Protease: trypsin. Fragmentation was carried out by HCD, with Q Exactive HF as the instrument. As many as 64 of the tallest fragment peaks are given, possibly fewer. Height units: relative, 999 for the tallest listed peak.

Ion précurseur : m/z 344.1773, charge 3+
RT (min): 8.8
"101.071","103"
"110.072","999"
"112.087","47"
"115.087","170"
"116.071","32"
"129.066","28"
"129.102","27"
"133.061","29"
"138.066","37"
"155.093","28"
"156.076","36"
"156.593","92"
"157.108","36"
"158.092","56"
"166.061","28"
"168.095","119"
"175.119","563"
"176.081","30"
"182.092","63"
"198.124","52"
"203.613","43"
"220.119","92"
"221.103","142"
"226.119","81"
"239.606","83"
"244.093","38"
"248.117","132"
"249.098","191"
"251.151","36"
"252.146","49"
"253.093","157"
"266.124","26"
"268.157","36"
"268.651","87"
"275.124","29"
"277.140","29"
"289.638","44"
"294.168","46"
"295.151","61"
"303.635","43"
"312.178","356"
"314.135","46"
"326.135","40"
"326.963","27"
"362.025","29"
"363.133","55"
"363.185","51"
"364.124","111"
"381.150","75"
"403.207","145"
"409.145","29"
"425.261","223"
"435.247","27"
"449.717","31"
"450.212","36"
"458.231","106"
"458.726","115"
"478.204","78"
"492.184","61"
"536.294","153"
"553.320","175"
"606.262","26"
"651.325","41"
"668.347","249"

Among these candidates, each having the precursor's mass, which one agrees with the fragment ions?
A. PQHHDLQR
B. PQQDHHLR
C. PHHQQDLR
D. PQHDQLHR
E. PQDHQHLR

D (PQHDQLHR).

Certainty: secure, 99%
Fragment matches:
m/z 101.071: imm. Q
m/z 110.072: imm. H
m/z 112.087: imm. R-17
m/z 156.593: y2^2+
m/z 157.108: y1-18
m/z 158.092: y1-17
m/z 175.119: y1
m/z 182.092: b3^2+
m/z 198.124: a2
m/z 226.119: b2
m/z 239.606: b4^2+
m/z 244.093: int DQ
m/z 251.151: int LH
m/z 253.093: int HD
m/z 266.124: int QH
m/z 268.651: y4-17^2+
m/z 294.168: y2-18
m/z 295.151: y2-17
m/z 303.635: b5^2+
m/z 312.178: y2
m/z 381.150: int QHD
m/z 403.207: y6^2+
m/z 425.261: y3
m/z 450.212: a4
m/z 458.231: y7-18^2+
m/z 458.726: y7-17^2+
m/z 478.204: b4
m/z 536.294: y4-17
m/z 553.320: y4
m/z 606.262: b5
m/z 651.325: y5-17
m/z 668.347: y5